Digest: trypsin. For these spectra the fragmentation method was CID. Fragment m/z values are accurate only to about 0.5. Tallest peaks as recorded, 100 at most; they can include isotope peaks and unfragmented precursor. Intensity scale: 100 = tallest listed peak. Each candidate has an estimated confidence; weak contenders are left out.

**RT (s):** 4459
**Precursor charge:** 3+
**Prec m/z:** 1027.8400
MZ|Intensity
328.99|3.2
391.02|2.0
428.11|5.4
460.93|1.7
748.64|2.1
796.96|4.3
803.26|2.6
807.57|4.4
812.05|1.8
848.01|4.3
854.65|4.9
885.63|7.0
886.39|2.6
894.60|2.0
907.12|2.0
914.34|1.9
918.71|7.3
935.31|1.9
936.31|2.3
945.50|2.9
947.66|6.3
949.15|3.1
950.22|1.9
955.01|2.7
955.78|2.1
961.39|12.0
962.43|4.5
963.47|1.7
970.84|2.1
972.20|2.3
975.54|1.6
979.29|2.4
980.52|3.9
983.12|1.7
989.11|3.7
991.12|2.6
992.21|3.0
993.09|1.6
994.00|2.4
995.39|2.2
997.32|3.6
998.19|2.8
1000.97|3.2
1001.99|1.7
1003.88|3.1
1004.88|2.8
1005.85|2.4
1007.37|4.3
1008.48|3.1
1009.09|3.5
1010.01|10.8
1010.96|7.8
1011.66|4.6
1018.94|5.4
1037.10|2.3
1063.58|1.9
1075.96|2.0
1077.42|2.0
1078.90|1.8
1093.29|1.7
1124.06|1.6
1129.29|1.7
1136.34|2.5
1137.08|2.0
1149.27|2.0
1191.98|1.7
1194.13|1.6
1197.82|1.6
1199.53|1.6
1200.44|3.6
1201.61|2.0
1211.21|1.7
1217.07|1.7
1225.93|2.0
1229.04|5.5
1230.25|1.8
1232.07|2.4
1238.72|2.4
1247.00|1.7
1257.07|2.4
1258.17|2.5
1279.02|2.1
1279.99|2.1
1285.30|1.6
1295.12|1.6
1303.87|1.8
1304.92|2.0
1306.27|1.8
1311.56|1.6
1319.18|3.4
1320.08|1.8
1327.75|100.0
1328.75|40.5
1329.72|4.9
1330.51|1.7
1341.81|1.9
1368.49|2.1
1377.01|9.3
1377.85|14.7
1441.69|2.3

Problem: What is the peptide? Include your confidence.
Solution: SLQVPTGTLYQWDPNSTYIHEPPYFK
Est. probability: 0.99
Alternative assignments: -

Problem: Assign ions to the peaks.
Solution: 796.96 = y13++, 854.65 = y14++, 947.66 = y15++, 1011.66 = y16++, 1327.75 = y22++, 1377.01 = y23++, 961.39 = y24+++, 428.11 = b4, 894.60 = b16++

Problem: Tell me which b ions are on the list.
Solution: b4 and b16.

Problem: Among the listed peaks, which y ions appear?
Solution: y13, y14, y15, y16, y22, y23 and y24.